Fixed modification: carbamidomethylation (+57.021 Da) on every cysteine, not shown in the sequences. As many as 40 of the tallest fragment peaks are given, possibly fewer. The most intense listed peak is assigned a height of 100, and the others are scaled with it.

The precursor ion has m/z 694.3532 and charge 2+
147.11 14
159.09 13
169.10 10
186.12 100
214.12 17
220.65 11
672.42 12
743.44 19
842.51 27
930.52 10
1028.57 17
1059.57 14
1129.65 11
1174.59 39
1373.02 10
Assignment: NVDEEELEGLLK
Est. probability: 90%
PTMs: none; Chemical formula: C59H98N14O24; Calculated monoisotopic mass: 1386.6878 Da; Error: +2.9 ppm; Bond coverage: 5 of 11; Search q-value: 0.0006; Observed mass: 1386.692 Da
Assignments:
147.11 y1
186.12 a2
214.12 b2
672.42 y6
930.52 y8
1059.57 y9
1174.59 y10

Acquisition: Sample details: organism: Plasmodium falciparum; strain: NF54; extract: streptavidin pull-down of biotinylated proteins; method: nanoLC-MS/MS Orbitrap Exploris 480 DDA positive mode. The digest was prepared with trypsin. The peptide ions were fragmented by HCD.